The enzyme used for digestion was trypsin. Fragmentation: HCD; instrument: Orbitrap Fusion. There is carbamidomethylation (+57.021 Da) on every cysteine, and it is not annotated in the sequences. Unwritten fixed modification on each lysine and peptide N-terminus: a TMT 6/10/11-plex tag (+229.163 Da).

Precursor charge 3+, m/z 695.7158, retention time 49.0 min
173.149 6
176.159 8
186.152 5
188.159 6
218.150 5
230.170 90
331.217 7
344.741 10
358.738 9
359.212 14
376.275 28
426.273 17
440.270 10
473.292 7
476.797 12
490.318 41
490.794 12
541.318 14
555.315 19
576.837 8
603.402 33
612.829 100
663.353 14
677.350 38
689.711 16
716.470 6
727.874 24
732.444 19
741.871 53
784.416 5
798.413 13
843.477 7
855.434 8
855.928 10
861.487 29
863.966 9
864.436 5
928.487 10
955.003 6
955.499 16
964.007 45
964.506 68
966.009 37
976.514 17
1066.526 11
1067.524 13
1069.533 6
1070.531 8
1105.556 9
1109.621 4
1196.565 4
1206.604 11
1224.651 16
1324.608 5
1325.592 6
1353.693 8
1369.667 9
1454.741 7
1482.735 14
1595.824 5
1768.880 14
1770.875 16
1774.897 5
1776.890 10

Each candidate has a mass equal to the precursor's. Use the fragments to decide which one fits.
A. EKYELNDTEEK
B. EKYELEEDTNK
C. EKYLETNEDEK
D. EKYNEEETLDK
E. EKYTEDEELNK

EKYTEDEELNK, option E. Matched b and y fragment ions: 9 for A, 12 for B, 9 for C, 9 for D and 26 for E.

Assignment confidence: 99%
Marked peaks: 376.275 = y1; 490.318 = y2; 603.402 = y3; 732.444 = y4; 861.487 = y5; 976.514 = y6; 1105.556 = y7; 1206.604 = y8; 1369.667 = y9; 863.966 = y10++; 359.212 = b1; 716.470 = b2; 358.738 = b2++; 440.270 = b3++; 490.794 = b4++; 1109.621 = b5; 555.315 = b5++; 1224.651 = b6; 612.829 = b6++; 1353.693 = b7; 677.350 = b7++; 1482.735 = b8; 741.871 = b8++; 1595.824 = b9; 798.413 = b9++; 855.434 = b10++; 473.292 = y2-NH3; 843.477 = y5-H2O; 331.217 = a1; 1454.741 = a8; 689.711 = precursor-H2O+++; 230.170 = intact tag